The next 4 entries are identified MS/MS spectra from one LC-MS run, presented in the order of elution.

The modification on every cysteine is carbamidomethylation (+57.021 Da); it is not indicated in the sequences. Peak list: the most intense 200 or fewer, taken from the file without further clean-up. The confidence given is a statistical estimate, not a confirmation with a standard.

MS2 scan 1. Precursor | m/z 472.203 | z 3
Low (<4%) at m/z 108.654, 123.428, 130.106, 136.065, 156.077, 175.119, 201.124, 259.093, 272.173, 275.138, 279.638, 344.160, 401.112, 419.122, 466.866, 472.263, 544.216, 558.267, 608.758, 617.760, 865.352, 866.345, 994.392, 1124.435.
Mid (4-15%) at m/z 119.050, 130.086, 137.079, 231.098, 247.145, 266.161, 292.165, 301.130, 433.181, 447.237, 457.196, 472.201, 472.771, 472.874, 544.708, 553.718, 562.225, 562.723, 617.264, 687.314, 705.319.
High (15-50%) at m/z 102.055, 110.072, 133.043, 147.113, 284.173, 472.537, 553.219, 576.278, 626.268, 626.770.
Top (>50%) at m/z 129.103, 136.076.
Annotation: 102.055: Imm-E, 110.072: Imm-H, 129.103: y1-H2O, 130.086: y1-NH3, 130.106: y1-H2O isotope, 133.043: Imm-C(cam), 136.076: Imm-Y, 137.079: Imm-Y isotope, 147.113: y1, 231.098: int(EE-CO), 259.093: int(EE), 266.161: y2-H2O, 275.138: b2-NH3, 279.638: y4-H2O 2+, 284.173: y2, 292.165: b2, 301.130: int(YH), 344.160: y5-H2O 2+, 401.112: int(EEC-H2O), 419.122: int(EEC), 433.181: y6 2+, 447.237: y3, 472.201: prec 3+, 472.537: prec 3+ isotope, 472.874: prec 3+ 2nd isotope, 553.219: y8-H2O 2+, 553.718: y8-H2O 2+ isotope, 558.267: y4-H2O, 562.225: y8 2+, 562.723: y8 2+ isotope, 576.278: y4, 617.264: y9-H2O 2+, 617.760: y9-H2O 2+ isotope, 626.268: y9 2+, 626.770: y9 2+ isotope, 687.314: y5-H2O, 705.319: y5, 865.352: y6, 994.392: y7
Sequence: YKEECEEYHK, secure, 99%
Neutral mass: 1413.587 Da

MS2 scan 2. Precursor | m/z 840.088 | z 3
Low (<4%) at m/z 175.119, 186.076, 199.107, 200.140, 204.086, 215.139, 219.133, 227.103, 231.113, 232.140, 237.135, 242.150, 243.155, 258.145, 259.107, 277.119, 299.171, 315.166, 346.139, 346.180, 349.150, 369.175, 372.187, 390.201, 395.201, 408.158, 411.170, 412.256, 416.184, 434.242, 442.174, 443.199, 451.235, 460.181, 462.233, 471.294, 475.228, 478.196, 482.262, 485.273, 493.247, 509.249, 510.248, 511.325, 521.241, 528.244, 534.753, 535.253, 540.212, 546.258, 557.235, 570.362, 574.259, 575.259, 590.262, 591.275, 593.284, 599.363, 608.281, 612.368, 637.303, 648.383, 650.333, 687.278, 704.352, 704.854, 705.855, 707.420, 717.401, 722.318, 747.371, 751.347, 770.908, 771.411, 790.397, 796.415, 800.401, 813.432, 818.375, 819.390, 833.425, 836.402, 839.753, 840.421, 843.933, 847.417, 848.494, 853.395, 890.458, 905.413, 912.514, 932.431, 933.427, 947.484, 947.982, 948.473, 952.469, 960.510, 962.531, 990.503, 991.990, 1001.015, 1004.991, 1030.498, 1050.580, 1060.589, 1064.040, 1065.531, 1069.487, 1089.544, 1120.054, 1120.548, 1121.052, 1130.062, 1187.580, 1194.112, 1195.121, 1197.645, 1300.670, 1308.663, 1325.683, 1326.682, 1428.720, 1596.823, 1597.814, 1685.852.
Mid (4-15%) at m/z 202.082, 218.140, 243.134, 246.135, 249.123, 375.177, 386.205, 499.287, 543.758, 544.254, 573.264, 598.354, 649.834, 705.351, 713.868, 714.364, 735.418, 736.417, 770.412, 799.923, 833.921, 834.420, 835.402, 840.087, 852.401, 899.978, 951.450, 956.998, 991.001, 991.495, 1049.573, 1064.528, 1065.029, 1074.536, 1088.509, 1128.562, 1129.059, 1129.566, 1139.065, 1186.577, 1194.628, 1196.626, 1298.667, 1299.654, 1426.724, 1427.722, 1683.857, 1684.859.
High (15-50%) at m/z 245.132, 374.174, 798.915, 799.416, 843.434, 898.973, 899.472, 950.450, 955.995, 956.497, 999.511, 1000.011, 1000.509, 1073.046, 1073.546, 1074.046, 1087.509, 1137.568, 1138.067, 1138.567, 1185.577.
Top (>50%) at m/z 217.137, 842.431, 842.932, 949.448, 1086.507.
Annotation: 175.119: y1, 199.107: int(PT), 202.082: int(SN), 215.139: int(LE-CO), 217.137: a2, 218.140: a2 isotope, 232.140: y2, 237.135: int(VH), 242.150: int(LQ), 243.134: int(LE), 243.155: int(LQ) isotope, 245.132: b2, 246.135: b2 isotope, 249.123: int(EF-CO), 258.145: int(ISG), 259.107: int(EF-H2O), 277.119: int(EF), 299.171: int(GLQ), 315.166: int(SNI), 346.180: a3, 349.150: int(FSN), 372.187: int(NISG), 374.174: b3, 375.177: b3 isotope, 386.205: int(SGLQ), 390.201: int(LEF), 395.201: y3, 412.256: int(GLQL), 462.233: int(FSNI), 475.228: y8 2+, 478.196: int(EFSN), 493.247: a4, 509.249: y4, 521.241: b4, 534.753: y9-H2O 2+, 535.253: y9-H2O 2+ isotope, 543.758: y9 2+, 544.254: y9 2+ isotope, 590.262: b5-H2O, 608.281: b5, 637.303: y5, 649.834: y11 2+, 650.333: y11 2+ isotope, 704.854: y12-H2O 2+, 705.351: y12-NH3 2+, 705.855: y12-NH3 2+ isotope, 713.868: y12 2+, 714.364: y12 2+ isotope, 722.318: b6, 751.347: y6, 770.412: y13 2+, 770.908: y13 2+ isotope, 771.411: y13 2+ 2nd isotope, 790.397: y14-NH3 2+, 798.915: y14 2+, 799.416: y14 2+ isotope, 799.923: y14 2+ 2nd isotope, 818.375: b7-NH3, 833.425: y15-H2O 2+, 835.402: b7, 836.402: b7 isotope, 840.087: prec 3+, 840.421: prec 3+ isotope, 842.431: y15 2+, 842.932: y15 2+ isotope, 843.434: y15 2+ 2nd isotope, 843.933: y15 2+ 3rd isotope, 852.401: y7, 890.458: y16-NH3 2+, 898.973: y16 2+, 899.472: y16 2+ isotope, 899.978: y16 2+ 2nd isotope, 905.413: b8-NH3, 932.431: y8-NH3, 933.427: y8-NH3 isotope, 947.484: y17-NH3 2+, 947.982: y17-NH3 2+ isotope, 949.448: y8, 950.450: y8 isotope, 951.450: y8 2nd isotope, 955.995: y17 2+, 956.497: y17 2+ isotope, 956.998: y17 2+ 2nd isotope, 990.503: y18-H2O 2+, 991.001: y18-NH3 2+, 991.495: y18-NH3 2+ isotope, 991.990: y18-NH3 2+ 2nd isotope, 999.511: y18 2+, 1000.011: y18 2+ isotope, 1000.509: y18 2+ 2nd isotope, 1001.015: y18 2+ 3rd isotope, 1064.040: y19-H2O 2+, 1064.528: y19-NH3 2+, 1065.029: y19-NH3 2+ isotope, 1065.531: y19-NH3 2+ 2nd isotope, 1069.487: y9-NH3, 1073.046: y19 2+, 1073.546: y19 2+ isotope, 1074.046: y19 2+ 2nd isotope, 1086.507: y9, 1087.509: y9 isotope, 1088.509: y9 2nd isotope, 1128.562: y20-H2O 2+, 1129.059: y20-H2O 2+ isotope, 1129.566: y20-H2O 2+ 2nd isotope, 1130.062: y20-H2O 2+ 3rd isotope, 1137.568: y20 2+, 1138.067: y20 2+ isotope, 1138.567: y20 2+ 2nd isotope, 1139.065: y20 2+ 3rd isotope, 1185.577: y10, 1186.577: y10 isotope, 1187.580: y10 2nd isotope, 1194.112: y21 2+, 1298.667: y11, 1426.724: y12, 1427.722: y12 isotope, 1428.720: y12 2nd isotope, 1596.823: y14, 1597.814: y14 isotope, 1683.857: y15, 1684.859: y15 isotope, 1685.852: y15 2nd isotope
Sequence: MLEFSNISGLQLVHPTNQNYGR, secure, 99%
Neutral mass: 2517.242 Da

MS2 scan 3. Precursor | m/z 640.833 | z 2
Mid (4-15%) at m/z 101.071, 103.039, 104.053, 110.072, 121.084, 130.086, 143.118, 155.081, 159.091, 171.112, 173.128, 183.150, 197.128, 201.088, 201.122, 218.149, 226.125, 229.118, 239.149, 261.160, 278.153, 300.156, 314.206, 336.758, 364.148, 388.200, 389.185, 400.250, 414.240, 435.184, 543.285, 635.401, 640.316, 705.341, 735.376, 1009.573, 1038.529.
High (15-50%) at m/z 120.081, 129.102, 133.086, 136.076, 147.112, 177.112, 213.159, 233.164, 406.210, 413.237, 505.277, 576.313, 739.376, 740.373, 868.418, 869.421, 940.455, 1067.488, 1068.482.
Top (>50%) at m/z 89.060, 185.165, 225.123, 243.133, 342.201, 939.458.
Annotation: 101.071: Imm-Q, 104.053: Imm-M, 129.102: y1-H2O, 130.086: y1-NH3, 136.076: Imm-Y, 143.118: int(VA-CO), 147.112: y1, 171.112: int(VA), 185.165: int(LV-CO), 201.088: int(AE), 213.159: int(LV), 225.123: b2-H2O, 226.125: b2-H2O isotope, 243.133: b2, 278.153: y2, 300.156: int(VAE), 314.206: a3, 342.201: b3, 364.148: int(AEY), 388.200: y3-H2O, 389.185: y3-NH3, 406.210: y3, 413.237: b4, 414.240: b4 isotope, 435.184: int(AEYA), 505.277: y4, 576.313: y5, 705.341: b6, 739.376: y6, 740.373: y6 isotope, 868.418: y7, 869.421: y7 isotope, 939.458: y8, 940.455: y8 isotope, 1038.529: y9
Sequence: [Acetyl]-SLVAEYAVQMK, secure, 99%
Neutral mass: 1279.651 Da

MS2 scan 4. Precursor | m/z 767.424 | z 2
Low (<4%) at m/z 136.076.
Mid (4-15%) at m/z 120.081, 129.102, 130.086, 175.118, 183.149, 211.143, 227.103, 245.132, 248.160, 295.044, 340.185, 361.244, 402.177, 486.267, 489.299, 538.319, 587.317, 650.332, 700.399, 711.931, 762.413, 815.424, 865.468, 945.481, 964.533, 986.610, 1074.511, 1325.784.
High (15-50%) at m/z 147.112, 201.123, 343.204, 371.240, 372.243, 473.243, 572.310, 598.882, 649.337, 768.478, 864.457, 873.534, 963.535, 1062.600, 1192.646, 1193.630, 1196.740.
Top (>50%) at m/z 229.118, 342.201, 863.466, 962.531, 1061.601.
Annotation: 129.102: y1-H2O, 130.086: y1-NH3, 147.112: y1, 201.123: a2, 229.118: b2, 245.132: int(LM), 248.160: y2, 342.201: b3, 343.204: b3 isotope, 361.244: y3, 402.177: int(LCQ), 473.243: b4, 489.299: y4, 572.310: b5, 649.337: y5, 762.413: y6, 863.466: y7, 962.531: y8, 963.535: y8 isotope, 964.533: y8 2nd isotope, 1061.601: y9, 1062.600: y9 isotope, 1192.646: y10
Sequence: DLLMVVTLCQLTK, secure, 99%
Neutral mass: 1532.833 Da

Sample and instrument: Experimental condition: material: salivary glands (mature females); extract: soluble protein, trypsin digest. Protease for the digest: trypsin. Note that the instrument was Q Exactive Plus.